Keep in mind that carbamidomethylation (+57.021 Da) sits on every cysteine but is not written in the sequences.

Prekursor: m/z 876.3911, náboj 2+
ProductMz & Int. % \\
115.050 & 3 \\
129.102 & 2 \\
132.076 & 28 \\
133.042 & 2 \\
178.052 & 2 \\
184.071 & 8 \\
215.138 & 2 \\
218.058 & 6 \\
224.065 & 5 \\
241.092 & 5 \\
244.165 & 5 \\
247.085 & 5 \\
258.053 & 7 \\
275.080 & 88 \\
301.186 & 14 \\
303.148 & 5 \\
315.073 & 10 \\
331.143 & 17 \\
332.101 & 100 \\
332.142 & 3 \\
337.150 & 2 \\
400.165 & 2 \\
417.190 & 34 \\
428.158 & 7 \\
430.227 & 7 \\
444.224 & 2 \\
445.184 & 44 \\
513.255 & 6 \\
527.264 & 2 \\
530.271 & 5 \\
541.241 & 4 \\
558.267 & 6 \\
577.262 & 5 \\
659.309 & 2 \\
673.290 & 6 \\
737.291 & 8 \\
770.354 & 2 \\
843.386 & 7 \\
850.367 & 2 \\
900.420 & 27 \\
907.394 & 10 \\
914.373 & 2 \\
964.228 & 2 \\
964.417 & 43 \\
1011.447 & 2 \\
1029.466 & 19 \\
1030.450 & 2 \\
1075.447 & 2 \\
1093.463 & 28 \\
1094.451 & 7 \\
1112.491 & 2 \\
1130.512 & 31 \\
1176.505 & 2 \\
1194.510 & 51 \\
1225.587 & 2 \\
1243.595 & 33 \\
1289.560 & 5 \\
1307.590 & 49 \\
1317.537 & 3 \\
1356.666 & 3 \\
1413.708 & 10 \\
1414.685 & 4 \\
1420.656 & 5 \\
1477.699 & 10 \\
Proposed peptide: NCGILTEGGLCM(ox)EGPK
Confidence: secure, 99%
Could also be: none
Formula: C70H118N20O26S3
Calculated monoisotopic mass: 1750.7688 Da
Backbone bonds with an ion: 13 of 15
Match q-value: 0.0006
Measured neutral mass: 1750.768 Da
Order taken from the database: N1-C2, P15-K16
Peaks accounted for:
244.17: y2
301.19: y3
430.23: y4
577.26: y5
737.29: y6
850.37: y7
907.39: y8
964.42: y9
1093.46: y10
1194.51: y11
1307.59: y12
1477.70: y14
275.08: b2
332.10: b3
445.18: b4
558.27: b5
659.31: b6
129.10: y1-18
673.29: y6-64
900.42: y9-64
1029.47: y10-64
1075.45: y10-18
1130.51: y11-64
1176.51: y11-18
1243.60: y12-64
258.05: b2-17
315.07: b3-17
428.16: b4-17
541.24: b5-17
770.35: b7-18
247.09: a2
417.19: a4
530.27: a5
115.05: int GG
215.14: int LT
218.06: int CG
331.14: int CGI
444.22: int CGIL
133.04: imm C(cam)

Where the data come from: Organisms in this study: Dictyostelium discoideum and Salmonella enterica subsp. enterica serovar Typhimurium str. 14028S. Sample conditions: fraction: gel slice 1. Proteolysis: trypsin. Acquisition: HCD on Q Exactive.